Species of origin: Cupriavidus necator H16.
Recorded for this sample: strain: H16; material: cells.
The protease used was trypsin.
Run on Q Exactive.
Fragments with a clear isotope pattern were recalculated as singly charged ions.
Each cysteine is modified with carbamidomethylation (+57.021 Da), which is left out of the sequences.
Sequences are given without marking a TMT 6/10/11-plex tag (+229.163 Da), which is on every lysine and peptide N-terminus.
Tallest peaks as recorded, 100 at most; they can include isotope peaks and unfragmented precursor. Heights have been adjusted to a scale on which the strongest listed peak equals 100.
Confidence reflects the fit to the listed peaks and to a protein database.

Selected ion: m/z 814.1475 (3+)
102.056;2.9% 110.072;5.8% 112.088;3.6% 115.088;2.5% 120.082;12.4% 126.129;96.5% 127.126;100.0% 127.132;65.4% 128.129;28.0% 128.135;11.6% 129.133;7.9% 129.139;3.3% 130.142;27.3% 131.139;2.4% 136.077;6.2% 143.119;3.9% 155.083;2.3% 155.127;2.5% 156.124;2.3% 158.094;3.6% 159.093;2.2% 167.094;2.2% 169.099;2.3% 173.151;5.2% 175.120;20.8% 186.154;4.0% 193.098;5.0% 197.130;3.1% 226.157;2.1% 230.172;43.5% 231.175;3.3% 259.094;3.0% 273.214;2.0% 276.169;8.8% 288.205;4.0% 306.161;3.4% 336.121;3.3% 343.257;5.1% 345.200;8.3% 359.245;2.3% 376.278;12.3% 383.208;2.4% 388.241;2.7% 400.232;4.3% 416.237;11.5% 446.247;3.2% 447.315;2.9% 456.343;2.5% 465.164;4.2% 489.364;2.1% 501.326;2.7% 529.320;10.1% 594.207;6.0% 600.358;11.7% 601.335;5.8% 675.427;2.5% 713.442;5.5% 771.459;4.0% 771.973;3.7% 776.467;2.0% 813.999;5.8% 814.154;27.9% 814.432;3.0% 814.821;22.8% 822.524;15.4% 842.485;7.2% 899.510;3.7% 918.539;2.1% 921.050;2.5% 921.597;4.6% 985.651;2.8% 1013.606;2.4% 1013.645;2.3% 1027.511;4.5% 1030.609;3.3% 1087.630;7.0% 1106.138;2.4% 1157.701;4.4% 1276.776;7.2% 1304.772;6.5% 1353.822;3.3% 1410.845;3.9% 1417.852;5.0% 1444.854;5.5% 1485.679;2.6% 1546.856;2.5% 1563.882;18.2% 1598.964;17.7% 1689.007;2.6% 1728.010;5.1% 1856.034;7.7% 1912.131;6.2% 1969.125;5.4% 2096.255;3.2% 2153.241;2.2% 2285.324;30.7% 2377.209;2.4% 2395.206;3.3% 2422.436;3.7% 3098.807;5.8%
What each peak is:
m/z 175.120: y1
m/z 288.205: y2
m/z 359.245: y3
m/z 1030.609: y9
m/z 1087.630: y10
m/z 1598.964: y13
m/z 1728.010: y14
m/z 921.050: y15^2+
m/z 1912.131: y16
m/z 2096.255: y18
m/z 345.200: b1
m/z 416.237: b2
m/z 529.320: b3
m/z 600.358: b4
m/z 713.442: b5
m/z 842.485: b6
m/z 899.510: b7
m/z 1353.822: b9
m/z 1410.845: b10
m/z 1856.034: b14
m/z 1969.125: b15
m/z 2153.241: b17
m/z 158.094: y1-17
m/z 388.241: a2
m/z 501.326: a3
m/z 814.154: p^3+
m/z 102.056: imm E
m/z 112.088: imm R-17
m/z 136.077: imm Y
m/z 230.172: tag ion
m/z 126.129: reporter
m/z 127.126: reporter
m/z 127.132: reporter
m/z 128.129: reporter
m/z 128.135: reporter
m/z 129.133: reporter
m/z 129.139: reporter
m/z 130.142: reporter
m/z 131.139: reporter
m/z 231.175: tag ion M+1
First choice: DAIAIEGPKGPYANLIAIR
Estimated confidence: firm
Modified residues: only the fixed ones
Elemental formula: C106[13C]8H188N26[15N]2O30
Precursor mass error: -2.0 ppm
Intensity explained: 66%
Bond coverage: 14 of 18
Protein: Lipoprotein (H16_A0813, Q0KDG1)
Protein positions: 210-228
Organism: Cupriavidus necator
Observed mass: 2439.421 Da